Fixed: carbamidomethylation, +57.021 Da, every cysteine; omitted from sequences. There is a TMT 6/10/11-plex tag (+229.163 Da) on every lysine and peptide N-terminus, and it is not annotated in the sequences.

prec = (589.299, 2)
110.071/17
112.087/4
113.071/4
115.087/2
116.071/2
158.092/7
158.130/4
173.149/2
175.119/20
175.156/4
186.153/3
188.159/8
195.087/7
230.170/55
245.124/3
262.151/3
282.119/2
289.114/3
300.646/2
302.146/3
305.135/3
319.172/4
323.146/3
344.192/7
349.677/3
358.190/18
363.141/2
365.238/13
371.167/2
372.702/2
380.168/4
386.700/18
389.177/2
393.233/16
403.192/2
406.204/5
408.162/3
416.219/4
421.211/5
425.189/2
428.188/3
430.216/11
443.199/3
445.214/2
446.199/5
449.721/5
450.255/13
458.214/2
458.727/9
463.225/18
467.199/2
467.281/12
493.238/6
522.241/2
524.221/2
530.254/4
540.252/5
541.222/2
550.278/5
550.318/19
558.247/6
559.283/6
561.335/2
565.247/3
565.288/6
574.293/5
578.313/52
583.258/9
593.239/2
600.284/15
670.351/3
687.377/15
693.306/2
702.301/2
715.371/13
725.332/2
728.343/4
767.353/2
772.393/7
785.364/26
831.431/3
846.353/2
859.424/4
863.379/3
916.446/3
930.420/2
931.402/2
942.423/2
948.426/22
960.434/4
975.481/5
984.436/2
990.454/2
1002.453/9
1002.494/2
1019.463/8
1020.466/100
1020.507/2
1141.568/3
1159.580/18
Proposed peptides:
  YGQHGSGSR	very high
Chemical formula: C46[13C]4H77N16[15N]O16
Calculated mass: 1176.5839 Da
Explained intensity: 59%
Bonds covered: 8 of 8
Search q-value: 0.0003
From protein: Hornerin (HRNR, Q86YZ3)
Organism: Homo sapiens
Order taken from the database: none
Annotation: H immonium 110.07, R-NH3 immonium 112.09, y1-NH3 158.09, y1 175.12, int. HG 195.09, tag ion 230.17, y2-NH3 245.12, y2 262.15, int. HGS 282.12, int. GSGS 289.11, y6 2+ 300.65, y3-NH3 302.15, y3 319.17, int. GQH 323.15, b4-NH3 2+ 349.68, b4 2+ 358.19, a1 365.24, int. GQHG 380.17, b5 2+ 386.70, y4-NH3 389.18, b1 393.23, y4 406.20, b6-H2O 2+ 421.21, b6 2+ 430.22, y5-H2O 445.21, y5-NH3 446.20, b7-H2O 2+ 449.72, b2 450.26, b7 2+ 458.73, y5 463.23, b8-H2O 2+ 493.24, a3 550.32, b3 578.31, y6-NH3 583.26, y6 600.28, a4 687.38, b4 715.37, y7 728.34, y8-H2O 767.35, b5 772.39, y8 785.36, a6 831.43, b6 859.42, b7 916.45

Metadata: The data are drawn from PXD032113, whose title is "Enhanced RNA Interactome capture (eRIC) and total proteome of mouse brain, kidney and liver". Organism(s): Mus musculus. Recorded for this sample: strain: C57BL/6J; genotype: wild type. Proteins were proteolysed with trypsin. MS/MS acquired on Orbitrap Fusion Lumos.